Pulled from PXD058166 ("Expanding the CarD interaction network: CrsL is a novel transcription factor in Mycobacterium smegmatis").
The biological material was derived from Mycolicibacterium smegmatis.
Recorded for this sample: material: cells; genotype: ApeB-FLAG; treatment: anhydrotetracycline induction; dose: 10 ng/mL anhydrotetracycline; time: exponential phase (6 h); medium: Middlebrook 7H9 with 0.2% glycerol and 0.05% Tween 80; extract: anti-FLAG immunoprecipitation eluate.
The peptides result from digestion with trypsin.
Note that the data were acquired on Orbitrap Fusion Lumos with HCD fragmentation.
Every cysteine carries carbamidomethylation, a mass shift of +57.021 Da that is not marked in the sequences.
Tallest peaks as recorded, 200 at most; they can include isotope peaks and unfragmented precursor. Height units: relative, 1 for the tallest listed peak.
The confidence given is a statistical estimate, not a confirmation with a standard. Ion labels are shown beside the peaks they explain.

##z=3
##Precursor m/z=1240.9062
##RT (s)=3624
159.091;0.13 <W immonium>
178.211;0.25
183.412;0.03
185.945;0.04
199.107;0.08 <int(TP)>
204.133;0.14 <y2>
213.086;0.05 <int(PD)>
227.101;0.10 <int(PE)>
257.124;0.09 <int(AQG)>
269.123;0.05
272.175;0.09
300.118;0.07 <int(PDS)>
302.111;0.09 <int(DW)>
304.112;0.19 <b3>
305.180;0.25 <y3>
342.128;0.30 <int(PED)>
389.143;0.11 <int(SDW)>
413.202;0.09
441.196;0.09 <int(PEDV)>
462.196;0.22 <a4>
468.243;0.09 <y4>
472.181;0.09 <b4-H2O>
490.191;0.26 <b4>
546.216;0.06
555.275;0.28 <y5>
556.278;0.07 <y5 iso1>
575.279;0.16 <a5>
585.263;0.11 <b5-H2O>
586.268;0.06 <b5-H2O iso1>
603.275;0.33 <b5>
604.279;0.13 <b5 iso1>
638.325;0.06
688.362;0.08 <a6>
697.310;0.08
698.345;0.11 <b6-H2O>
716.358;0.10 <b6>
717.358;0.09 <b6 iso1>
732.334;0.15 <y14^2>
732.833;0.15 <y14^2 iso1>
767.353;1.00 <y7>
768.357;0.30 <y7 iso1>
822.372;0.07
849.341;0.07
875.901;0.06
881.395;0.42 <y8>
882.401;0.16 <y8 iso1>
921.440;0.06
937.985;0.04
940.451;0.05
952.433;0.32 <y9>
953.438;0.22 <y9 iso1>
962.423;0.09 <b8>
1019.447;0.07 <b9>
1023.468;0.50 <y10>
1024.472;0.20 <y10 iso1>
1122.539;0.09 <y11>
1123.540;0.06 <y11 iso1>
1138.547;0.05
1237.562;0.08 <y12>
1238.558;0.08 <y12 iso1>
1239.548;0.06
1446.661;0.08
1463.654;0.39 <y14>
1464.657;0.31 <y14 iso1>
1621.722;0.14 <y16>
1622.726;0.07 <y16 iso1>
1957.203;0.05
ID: TSDWIIDMGPEGGAGGGTVVAQGTPEDVAANPDSYTGK
Estimated probability: 0.99
Competing matches: nothing close
Elemental formula: C158H242N42O60S
Monoisotopic mass: 3719.6897 Da
Error: +1.9 ppm
Explained intensity: 86%
Cleavages seen: 18 of 37
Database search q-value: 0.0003
From protein: UvrABC system protein A (uvrA, A0QYW4)
Observed mass: 3719.697 Da
Stretches of unproven order: T1-D3, D7-M8, P10-Q22, G23-T24, P25-E26, P32-D33, G37-K38